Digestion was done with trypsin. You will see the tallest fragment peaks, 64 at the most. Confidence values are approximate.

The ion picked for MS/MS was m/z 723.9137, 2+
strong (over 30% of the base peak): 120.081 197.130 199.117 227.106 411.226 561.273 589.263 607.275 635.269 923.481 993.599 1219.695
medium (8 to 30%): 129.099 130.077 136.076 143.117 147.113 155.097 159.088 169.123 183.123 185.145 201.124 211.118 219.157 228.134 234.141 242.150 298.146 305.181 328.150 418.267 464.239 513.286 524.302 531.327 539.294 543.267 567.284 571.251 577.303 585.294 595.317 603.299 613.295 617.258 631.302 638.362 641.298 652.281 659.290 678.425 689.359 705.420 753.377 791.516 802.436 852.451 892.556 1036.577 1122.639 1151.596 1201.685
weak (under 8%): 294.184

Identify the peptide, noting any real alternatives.
LNPETTLFLIASK [firm]

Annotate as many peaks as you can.
y1: 147.113
y2: 234.141
y3: 305.181
y4: 418.267
y6: 678.425
y7: 791.516
y8: 892.556
y9: 993.599
y10: 1122.639
y11: 1219.695
b2: 228.134
y11-H2O: 1201.685
PET internal: 328.150
imm. F: 120.081

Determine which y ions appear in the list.
y1, y2, y3, y4, y6, y7, y8, y9, y10 and y11.

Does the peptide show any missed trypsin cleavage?
No missed cleavages.

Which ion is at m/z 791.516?
What appears at m/z 791.516 is y7, namely the last 7 residues (LFLIASK), charge 1+.